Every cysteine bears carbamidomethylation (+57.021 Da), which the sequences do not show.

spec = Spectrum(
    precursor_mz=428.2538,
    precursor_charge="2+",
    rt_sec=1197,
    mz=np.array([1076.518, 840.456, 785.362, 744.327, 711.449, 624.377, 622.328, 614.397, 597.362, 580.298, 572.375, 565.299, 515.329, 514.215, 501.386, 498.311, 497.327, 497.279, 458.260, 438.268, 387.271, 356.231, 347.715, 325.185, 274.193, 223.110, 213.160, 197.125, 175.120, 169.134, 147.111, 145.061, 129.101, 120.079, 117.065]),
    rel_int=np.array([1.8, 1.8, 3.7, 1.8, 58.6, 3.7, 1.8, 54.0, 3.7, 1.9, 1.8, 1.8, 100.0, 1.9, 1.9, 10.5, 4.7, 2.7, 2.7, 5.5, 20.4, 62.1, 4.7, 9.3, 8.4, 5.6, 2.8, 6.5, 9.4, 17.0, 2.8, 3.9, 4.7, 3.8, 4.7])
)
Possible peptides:
1. GSPVQLVR - almost certain
Elemental formula: C37H66N12O11
Cleavages seen: 5 of 7
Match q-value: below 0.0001
Residues the ladder does not order: G1-S2, L6-V7
Peaks accounted for:
117.065	a2
145.061	b2
175.120	y1
213.160	int LV
325.185	int PVQ
347.715	y6-NH3^2+
356.231	y6^2+
387.271	y3
438.268	int PVQL
515.329	y4
565.299	b6-NH3
614.397	y5
711.449	y6

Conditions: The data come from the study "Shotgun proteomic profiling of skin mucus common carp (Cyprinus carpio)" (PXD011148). Source species: Cyprinus carpio. Recorded for this sample: material: skin mucus; treatment: Ichthyophthirius multifiliis exposure by cohabitation; time: 9 days post-exposure; group: exposed 9 days. Protease: trypsin. The measurements were made on TripleTOF 5600.